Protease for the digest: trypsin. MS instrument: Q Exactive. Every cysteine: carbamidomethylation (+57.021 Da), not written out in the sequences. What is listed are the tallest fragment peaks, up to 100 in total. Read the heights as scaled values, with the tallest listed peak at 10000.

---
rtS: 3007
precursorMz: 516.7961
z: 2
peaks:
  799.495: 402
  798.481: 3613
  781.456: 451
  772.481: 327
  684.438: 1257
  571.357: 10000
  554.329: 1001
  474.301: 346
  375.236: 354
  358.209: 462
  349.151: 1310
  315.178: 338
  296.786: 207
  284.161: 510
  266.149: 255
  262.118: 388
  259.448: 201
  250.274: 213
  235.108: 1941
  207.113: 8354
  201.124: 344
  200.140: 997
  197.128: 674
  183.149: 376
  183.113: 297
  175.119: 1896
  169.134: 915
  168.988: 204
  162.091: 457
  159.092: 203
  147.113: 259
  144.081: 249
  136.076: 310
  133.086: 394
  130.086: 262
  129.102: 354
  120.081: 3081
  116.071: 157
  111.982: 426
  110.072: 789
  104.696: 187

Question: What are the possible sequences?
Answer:
1. SFNLPVSLR: 99%

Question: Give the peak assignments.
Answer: 571.357 [y5], 207.113 [a2], 798.481 [y7], 120.081 [immonium F], 235.108 [b2], 175.119 [y1], 349.151 [b3], 684.438 [y6], 554.329 [y5-NH3], 169.134 [int. PV-CO], 197.128 [int. PV], 284.161 [int. PVS], 358.209 [y3-NH3], 781.456 [y7-NH3], 262.118 [int. FN], 375.236 [y3], 474.301 [y4], 201.124 [int. SL], 183.113 [int. SL-H2O], 266.149 [int. PVS-H2O]